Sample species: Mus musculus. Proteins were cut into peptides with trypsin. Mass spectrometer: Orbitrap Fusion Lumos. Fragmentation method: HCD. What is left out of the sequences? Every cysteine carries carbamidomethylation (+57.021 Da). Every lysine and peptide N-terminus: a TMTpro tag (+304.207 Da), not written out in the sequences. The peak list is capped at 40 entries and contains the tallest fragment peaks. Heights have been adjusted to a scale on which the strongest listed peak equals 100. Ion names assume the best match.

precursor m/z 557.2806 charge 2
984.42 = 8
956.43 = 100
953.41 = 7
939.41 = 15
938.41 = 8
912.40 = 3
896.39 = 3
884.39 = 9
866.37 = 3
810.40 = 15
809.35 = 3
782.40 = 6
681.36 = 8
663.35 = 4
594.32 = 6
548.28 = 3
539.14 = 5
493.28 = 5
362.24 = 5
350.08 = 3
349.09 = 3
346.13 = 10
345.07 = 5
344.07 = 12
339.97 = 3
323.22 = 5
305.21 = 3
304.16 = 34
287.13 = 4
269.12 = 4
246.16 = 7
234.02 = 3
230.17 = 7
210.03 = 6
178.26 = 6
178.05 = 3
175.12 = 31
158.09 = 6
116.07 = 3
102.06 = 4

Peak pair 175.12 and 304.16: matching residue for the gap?
Measured gap 129.04 versus residue mass 129.04: a match to glutamate (E).

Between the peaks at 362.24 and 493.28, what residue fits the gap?
The residue matching the gap of 131.04 is methionine (M), residue mass 131.04.

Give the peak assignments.
  175.12 y1
  304.16 y2
  362.24 b1
  493.28 b2
  594.32 b3
  681.36 b4
  810.40 b5
  158.09 y1-NH3
  287.13 y2-NH3
  663.35 b4-H2O
  782.40 a5
  548.28 precursor-H2O²⁺
  102.06 E immonium
  305.21 tag ion

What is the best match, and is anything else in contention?
GMTSEER
How sure: high, 99%

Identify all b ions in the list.
b1, b2, b3, b4 and b5.

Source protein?
Periostin (Postn, Q62009), residues 545 to 551.

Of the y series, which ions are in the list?
y1 and y2.